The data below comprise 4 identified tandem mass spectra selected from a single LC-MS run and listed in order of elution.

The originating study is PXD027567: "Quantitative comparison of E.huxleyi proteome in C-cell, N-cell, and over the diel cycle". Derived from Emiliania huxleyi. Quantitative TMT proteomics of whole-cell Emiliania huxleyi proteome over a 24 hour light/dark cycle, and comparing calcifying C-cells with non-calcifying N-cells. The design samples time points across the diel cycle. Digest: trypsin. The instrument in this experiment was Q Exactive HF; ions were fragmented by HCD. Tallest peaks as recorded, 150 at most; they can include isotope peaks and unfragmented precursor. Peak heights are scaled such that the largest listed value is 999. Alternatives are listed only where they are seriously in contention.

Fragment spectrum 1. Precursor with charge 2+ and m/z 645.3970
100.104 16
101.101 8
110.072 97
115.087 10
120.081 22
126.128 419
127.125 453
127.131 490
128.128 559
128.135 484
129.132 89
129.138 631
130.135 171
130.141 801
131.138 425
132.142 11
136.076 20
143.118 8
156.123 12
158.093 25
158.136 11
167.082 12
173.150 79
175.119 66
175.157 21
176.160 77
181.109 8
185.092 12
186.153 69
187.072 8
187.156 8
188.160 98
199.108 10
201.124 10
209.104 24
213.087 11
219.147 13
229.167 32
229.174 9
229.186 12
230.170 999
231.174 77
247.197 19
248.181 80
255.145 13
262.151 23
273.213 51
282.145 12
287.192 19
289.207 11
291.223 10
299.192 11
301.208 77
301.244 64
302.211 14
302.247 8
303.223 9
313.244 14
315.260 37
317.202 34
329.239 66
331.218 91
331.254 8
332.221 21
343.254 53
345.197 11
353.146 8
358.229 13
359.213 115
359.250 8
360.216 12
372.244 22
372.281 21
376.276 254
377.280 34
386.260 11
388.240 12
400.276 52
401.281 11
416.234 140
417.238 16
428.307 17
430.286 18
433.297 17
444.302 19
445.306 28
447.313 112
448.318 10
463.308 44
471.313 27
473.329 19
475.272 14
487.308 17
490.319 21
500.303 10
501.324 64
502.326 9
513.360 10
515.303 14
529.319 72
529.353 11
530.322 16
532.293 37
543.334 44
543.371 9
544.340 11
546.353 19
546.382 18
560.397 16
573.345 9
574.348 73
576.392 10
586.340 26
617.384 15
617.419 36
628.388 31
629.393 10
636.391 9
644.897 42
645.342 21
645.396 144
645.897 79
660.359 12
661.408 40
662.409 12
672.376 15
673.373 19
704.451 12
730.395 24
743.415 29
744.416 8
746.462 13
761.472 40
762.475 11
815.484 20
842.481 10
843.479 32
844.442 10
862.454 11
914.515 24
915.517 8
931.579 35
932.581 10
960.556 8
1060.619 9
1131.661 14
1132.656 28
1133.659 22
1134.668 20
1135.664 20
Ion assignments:
126.128: tag reporter
127.125: tag reporter
127.131: tag reporter
128.128: tag reporter
128.135: tag reporter
129.132: tag reporter
129.138: tag reporter
130.135: tag reporter
130.141: tag reporter
131.138: tag reporter
132.142: tag reporter iso1
230.170: cleaved tag
231.174: cleaved tag iso1
331.218: a1
332.221: a1 iso1
359.213: b1
359.250: y1-NH3
360.216: b1 iso1
376.276: y1
377.280: y1 iso1
388.240: a2
416.234: b2
417.238: b2 iso1
430.286: y2-NH3
447.313: y2
448.318: y2 iso1
501.324: a3
502.326: a3 iso1
529.319: b3
530.322: b3 iso1
543.371: y3-NH3
560.397: y3
586.340: b4
617.419: y4
636.391: p-H2O++
645.396: p++
645.897: p++ iso1
673.373: b5
704.451: y5
730.395: b6
761.472: y6
762.475: y6 iso1
815.484: a7
843.479: b7
914.515: b8
915.517: b8 iso1
931.579: y8
932.581: y8 iso1
Call: (+229.16)-EGIGSGLAK(+229.16), probability 0.99
Explained intensity: 74%

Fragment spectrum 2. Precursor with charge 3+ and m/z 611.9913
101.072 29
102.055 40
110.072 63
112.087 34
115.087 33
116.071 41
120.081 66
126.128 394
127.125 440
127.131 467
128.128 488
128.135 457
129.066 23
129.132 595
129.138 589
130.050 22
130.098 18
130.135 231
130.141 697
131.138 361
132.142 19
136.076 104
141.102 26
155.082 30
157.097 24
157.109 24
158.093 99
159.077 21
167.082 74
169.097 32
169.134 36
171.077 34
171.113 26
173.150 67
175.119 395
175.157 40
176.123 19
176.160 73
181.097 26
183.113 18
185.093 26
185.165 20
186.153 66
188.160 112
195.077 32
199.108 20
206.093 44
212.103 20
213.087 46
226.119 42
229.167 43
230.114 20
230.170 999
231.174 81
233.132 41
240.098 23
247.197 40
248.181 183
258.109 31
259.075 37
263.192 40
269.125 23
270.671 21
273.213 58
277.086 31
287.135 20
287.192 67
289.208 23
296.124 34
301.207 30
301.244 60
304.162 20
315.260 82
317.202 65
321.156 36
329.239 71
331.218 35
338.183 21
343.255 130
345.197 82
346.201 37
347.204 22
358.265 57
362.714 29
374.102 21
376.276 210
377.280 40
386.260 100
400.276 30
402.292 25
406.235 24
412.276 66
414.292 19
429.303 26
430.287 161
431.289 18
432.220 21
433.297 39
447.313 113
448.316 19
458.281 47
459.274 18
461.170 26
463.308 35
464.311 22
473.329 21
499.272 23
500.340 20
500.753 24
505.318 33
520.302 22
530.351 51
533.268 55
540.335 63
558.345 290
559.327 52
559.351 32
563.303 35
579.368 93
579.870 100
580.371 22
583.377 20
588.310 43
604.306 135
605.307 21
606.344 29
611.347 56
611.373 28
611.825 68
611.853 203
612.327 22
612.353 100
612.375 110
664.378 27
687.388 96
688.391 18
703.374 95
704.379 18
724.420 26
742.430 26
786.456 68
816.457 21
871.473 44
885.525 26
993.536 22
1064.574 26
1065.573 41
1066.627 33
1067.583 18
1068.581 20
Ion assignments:
101.072: imm. Q
102.055: imm. E
112.087: imm. R-NH3
126.128: tag reporter
127.125: tag reporter
127.131: tag reporter
128.128: tag reporter
128.135: tag reporter
129.132: tag reporter
129.138: tag reporter
130.135: tag reporter
130.141: tag reporter
131.138: tag reporter
132.142: tag reporter iso1
157.109: y1-H2O
158.093: y1-NH3
175.119: y1
176.123: y1 iso1
230.170: cleaved tag
231.174: cleaved tag iso1
287.135: y2-NH3
304.162: y2
315.260: a1
343.255: b1
402.292: a2
412.276: b2-H2O
430.287: b2
431.289: b2 iso1
432.220: y3
461.170: int. PSEM(+15.99)
530.351: a3
533.268: y4
540.335: b3-H2O
558.345: b3
559.351: b3 iso1
604.306: y5
605.307: y5 iso1
703.374: y6
704.379: y6 iso1
724.420: b5-H2O
742.430: b5
816.457: y7
871.473: b6
Call: (+229.16)-ISQPSEM(+15.99)IVATQER, probability 0.99
Explained intensity: 62%

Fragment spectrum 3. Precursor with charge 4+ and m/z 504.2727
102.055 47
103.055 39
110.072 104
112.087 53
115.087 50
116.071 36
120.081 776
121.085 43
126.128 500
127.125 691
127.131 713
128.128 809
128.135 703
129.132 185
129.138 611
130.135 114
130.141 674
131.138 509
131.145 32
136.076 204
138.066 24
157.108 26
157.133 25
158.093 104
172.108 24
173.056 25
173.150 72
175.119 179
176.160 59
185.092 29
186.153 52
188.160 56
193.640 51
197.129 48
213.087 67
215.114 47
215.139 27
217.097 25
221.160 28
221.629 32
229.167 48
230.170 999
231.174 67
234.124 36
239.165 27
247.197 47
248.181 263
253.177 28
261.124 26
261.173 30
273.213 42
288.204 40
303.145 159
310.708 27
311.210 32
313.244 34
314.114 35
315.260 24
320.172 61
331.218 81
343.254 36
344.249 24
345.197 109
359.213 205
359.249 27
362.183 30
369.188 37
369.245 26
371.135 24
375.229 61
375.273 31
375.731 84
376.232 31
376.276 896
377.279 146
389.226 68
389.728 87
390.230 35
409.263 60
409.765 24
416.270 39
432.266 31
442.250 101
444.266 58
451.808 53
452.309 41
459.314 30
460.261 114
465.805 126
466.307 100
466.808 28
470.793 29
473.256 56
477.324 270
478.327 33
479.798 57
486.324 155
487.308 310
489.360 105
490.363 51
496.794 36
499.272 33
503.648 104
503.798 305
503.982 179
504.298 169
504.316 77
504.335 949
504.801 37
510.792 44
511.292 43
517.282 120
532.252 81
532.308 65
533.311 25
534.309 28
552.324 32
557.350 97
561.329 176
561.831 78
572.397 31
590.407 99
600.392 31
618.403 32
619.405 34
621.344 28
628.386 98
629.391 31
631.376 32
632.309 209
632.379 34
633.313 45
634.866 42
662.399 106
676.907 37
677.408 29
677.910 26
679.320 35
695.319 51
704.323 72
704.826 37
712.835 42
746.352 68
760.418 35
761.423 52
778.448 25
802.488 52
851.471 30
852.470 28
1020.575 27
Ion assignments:
102.055: imm. E
112.087: imm. R-NH3
120.081: imm. F
121.085: imm. F iso1
126.128: tag reporter
127.125: tag reporter
127.131: tag reporter
128.128: tag reporter
128.135: tag reporter
129.132: tag reporter
129.138: tag reporter
130.135: tag reporter
130.141: tag reporter
131.138: tag reporter
131.145: tag reporter
136.076: imm. Y
173.056: int. GD
185.092: int. PD-CO
197.129: int. LT-H2O
213.087: int. PD
215.139: int. LT
230.170: cleaved tag
231.174: cleaved tag iso1
239.165: y2++
320.172: int. YR
331.218: a1
359.213: b1
359.249: y1-NH3
369.188: int. RPD
376.276: y1
377.279: y1 iso1
432.266: a2
442.250: b2-H2O
459.314: y2-H2O
460.261: b2
470.793: y6-H2O++
477.324: y2
478.327: y2 iso1
479.798: y6++
499.272: b3-H2O
517.282: b3
532.252: int. YRPD
552.324: y7-H2O++
561.329: y7++
561.831: y7++ iso1
572.397: y3-H2O
590.407: y3
632.309: b4
633.313: b4 iso1
634.866: y8++
704.323: b10-NH3++
704.826: b10-NH3++ iso1
712.835: b10++
746.352: b5
802.488: y5
Call: (+229.16)-ETGDNFYRPDLTK(+229.16), probability 0.99
Explained intensity: 63%

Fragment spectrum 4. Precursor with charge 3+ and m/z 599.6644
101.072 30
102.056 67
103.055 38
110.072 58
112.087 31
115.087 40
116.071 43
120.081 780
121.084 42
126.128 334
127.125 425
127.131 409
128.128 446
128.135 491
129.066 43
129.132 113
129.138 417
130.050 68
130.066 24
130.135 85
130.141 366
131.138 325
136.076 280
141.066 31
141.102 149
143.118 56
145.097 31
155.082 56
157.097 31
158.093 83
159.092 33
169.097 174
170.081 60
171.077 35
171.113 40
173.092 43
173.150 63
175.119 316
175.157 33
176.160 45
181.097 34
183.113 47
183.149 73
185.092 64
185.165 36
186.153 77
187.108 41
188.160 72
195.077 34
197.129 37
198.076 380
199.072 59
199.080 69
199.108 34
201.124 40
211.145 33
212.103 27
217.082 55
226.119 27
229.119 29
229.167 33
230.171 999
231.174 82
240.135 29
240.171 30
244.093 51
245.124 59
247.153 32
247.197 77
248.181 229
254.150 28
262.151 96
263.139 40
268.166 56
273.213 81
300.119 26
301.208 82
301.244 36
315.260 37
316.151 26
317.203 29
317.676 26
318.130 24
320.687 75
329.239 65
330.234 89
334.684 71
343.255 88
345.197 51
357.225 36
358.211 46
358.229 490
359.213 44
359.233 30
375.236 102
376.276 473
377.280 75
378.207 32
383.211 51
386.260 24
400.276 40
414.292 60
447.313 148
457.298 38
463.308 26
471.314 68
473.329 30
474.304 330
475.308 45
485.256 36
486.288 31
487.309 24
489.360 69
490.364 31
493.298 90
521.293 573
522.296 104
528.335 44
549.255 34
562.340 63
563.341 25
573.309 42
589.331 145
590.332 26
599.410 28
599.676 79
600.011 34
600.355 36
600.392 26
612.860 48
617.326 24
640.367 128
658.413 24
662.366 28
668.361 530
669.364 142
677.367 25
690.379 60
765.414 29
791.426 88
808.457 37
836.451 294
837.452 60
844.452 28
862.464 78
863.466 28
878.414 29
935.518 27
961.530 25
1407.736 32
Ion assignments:
101.072: imm. Q
112.087: imm. R-NH3
120.081: imm. F
121.084: imm. F iso1
126.128: tag reporter
127.125: tag reporter
127.131: tag reporter
128.128: tag reporter
128.135: tag reporter
129.132: tag reporter
129.138: tag reporter
130.135: tag reporter
130.141: tag reporter
131.138: tag reporter
136.076: imm. Y
141.102: int. PA-CO
143.118: int. AV-CO
145.097: int. AT-CO
155.082: int. AT-H2O
158.093: y1-NH3
169.097: int. PA
171.113: int. AV
173.092: int. AT
175.119: y1
183.113: int. LS-H2O
199.072: int. TD-H2O
201.124: int. LS
217.082: int. TD
230.171: cleaved tag
231.174: cleaved tag iso1
245.124: y2-NH3
262.151: y2
268.166: int. PAV
300.119: int. TTD-H2O
316.151: int. TDV
318.130: int. TTD
330.234: a1
357.225: y3-H2O
358.211: y3-NH3
358.229: b1
359.233: b1 iso1
375.236: y3
474.304: y4
475.308: y4 iso1
493.298: a2
521.293: b2
522.296: b2 iso1
589.331: y5
590.332: y5 iso1
640.367: a3
668.361: b3
669.364: b3 iso1
690.379: y6
765.414: b4
791.426: y7
808.457: a5
836.451: b5
837.452: b5 iso1
844.452: y8-H2O
862.464: y8
863.466: y8 iso1
935.518: b6
961.530: y9
Call: (+229.16)-QYFPAVATTDVLSR, probability 0.99
Explained intensity: 69%